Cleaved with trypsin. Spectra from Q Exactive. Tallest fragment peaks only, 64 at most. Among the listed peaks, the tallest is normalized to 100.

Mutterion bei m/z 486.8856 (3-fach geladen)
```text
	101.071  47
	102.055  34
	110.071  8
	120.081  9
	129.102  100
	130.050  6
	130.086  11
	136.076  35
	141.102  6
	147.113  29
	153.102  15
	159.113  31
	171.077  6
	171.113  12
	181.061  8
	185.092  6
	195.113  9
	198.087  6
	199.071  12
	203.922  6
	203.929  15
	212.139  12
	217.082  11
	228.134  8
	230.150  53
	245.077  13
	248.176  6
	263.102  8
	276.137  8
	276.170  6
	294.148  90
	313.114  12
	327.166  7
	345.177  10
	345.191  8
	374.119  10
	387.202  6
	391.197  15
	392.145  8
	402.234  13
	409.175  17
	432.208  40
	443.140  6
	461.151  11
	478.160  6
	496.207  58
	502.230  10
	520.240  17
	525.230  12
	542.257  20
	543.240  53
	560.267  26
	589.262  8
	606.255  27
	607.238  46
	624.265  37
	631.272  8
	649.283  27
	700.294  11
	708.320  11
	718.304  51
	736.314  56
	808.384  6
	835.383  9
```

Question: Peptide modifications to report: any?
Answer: Yes. To be listed: oxidation on M11.

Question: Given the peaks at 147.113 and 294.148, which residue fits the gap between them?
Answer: That is a gap of 147.035, so it matches methionine (M) with oxidation (residue mass 147.035).

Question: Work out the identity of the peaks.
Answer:
147.11,y1 +K
294.15,y2 +M[+15.9949]
409.18,y3 +D
496.21,y4 +S
624.27,y5 +Q
276.17,b2 +KF
391.20,b3 +D
520.24,b4 +E
649.28,b5 +E
736.31,b6 +S
835.38,b7 +V
129.10,y1-H2O
130.09,y1-NH3
230.15,y2-CH4SO
276.14,y2-H2O
345.18,y3-CH4SO
392.15,y3-NH3
432.21,y4-CH4SO
560.27,y5-CH4SO
606.26,y5-H2O
607.24,y5-NH3
502.23,b4-H2O
631.27,b5-H2O
718.30,b6-H2O
248.18,a2
708.32,a6
199.07,internal ES-H2O
217.08,internal ES
228.13,internal VQ
245.08,internal DE
263.10,internal FD
374.12,internal DEE
461.15,internal DEES
478.16,internal QSDM[+15.9949]
101.07,immonium Q
102.06,immonium E
120.08,immonium F

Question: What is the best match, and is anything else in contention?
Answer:
  KFDEESVQSDM[+15.9949]K [high, 99%]

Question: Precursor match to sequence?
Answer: With a calculated m/z of 486.8854, the error comes to +0.4 ppm.

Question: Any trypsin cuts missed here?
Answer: The count is 1, after K1.

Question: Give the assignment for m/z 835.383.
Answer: The m/z 835.383 peak is b7, meaning the first 7 residues (KFDEESV), charge 1+.